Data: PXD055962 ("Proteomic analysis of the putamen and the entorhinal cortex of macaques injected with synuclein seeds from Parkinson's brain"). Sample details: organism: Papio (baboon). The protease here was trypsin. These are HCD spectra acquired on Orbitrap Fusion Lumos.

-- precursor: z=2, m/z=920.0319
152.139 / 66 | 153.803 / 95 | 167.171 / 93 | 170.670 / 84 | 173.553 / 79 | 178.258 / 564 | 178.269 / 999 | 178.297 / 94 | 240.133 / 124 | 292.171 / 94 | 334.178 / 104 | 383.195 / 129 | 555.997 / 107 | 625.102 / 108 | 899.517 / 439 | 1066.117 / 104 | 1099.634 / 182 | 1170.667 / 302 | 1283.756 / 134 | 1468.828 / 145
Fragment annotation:
| m/z | ion |
|---|---|
| 899.517 | y(9) |
| 1099.634 | y(11) +SL |
| 1170.667 | y(12) +A |
| 1283.756 | y(13) +L |
| 1468.828 | y(15) +GQ |
| 240.133 | b(3)-H2O |
First choice: ASVLGQLASLPGLDLGSLK
Confidence: 0.90
Modified residues: none
Elemental formula: C82H143N21O26
Theoretical neutral mass: 1838.0513 Da
Error: -1.1 ppm
Matched intensity: 33%
Backbone bonds with an ion: 5 of 18
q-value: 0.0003
Neutral mass: 1838.049 Da
Order taken from the database: A1-L4, G5-Q6, S9-L10, P11-K19